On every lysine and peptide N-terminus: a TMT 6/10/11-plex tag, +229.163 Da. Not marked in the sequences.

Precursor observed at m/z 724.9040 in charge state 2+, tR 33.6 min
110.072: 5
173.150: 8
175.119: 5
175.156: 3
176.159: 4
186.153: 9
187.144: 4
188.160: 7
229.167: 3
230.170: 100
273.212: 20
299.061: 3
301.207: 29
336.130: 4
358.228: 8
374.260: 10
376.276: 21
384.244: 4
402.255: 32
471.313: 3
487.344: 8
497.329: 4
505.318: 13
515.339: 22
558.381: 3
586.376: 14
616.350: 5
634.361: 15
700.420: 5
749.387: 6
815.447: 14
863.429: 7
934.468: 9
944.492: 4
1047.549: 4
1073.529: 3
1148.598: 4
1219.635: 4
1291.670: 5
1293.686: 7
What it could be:
1. ATLANDEEK (99%)
Modifications: only the fixed ones
Peak assignments: 230.17 = intact tag, 273.21 = a1, 301.21 = b1, 374.26 = a2, 376.28 = y1, 384.24 = b2-H2O, 402.26 = b2, 487.34 = a3, 497.33 = b3-H2O, 505.32 = y2, 515.34 = b3, 558.38 = a4, 586.38 = b4, 616.35 = y3-H2O, 634.36 = y3, 700.42 = b5, 749.39 = y4, 815.45 = b6, 863.43 = y5, 934.47 = y6, 944.49 = b7, 1047.55 = y7, 1073.53 = b8, 1148.60 = y8

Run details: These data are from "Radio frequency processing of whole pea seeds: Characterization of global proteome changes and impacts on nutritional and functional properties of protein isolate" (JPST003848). Organism(s): Lathyrus oleraceus subsp. oleraceus. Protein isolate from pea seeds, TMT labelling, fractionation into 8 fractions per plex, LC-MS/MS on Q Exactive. The sample: material: seed protein isolate. The proteins had been digested by trypsin. Which instrument and fragmentation? Q Exactive and HCD.